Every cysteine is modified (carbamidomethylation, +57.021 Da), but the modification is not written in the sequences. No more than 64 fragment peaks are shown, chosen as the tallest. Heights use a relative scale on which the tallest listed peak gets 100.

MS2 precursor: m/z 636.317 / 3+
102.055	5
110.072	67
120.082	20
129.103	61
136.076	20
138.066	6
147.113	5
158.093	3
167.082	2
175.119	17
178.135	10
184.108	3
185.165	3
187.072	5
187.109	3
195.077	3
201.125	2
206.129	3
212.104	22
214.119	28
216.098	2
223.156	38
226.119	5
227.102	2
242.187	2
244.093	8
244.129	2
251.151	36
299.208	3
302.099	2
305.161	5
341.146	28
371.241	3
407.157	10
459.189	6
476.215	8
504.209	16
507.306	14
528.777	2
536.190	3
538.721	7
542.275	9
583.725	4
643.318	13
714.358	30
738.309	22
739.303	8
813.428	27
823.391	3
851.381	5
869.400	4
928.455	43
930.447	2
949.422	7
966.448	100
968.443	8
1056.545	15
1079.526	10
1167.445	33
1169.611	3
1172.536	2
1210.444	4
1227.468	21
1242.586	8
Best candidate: HLGEEGDIKDVATGYFR
Est. probability: 99%
Not ruled out: none in contention
Mods: none; Intensity explained: 45%; Backbone bonds with an ion: 9 of 16; Protein match: Large ribosomal subunit protein bL9 (rplI, A0A0B7GV99); Precursor neutral mass: 1905.929 Da; Order not fixed by the main ion series: H1-L2, G3-D7, G14-F16
Fragment ions:
110.072  immonium H
928.455  y8
223.156  a2
251.151  b2
714.358  y6
813.428  y7
738.309  b7
136.076  immonium Y
120.082  immonium F
175.119  y1
1056.545  y9
643.318  y5
542.275  y4
851.381  b8
102.055  immonium E
187.072  int GE
305.161  y2-NH3
158.093  y1-NH3
823.391  a8
242.187  int IK
302.099  int EGD
528.777  y9++
244.129  int KD
Probably mixed in: GGVIPNEYIPSCDKGFR [z=3] - b3 214.119, y4 507.306, y7 869.400, y8 966.448, y9 1079.526

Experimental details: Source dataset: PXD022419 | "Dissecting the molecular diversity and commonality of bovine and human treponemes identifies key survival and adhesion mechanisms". Cell pellets lysed in SDS/DTT with heating and sonication, FASP digestion with trypsin, desalted; nanoLC on a 50 cm C18 column with a 90 min gradient; Q Exactive data-dependent top-10 HCD. Sample conditions: material: cell pellet. The proteins had been digested by trypsin. Instrument: Q Exactive.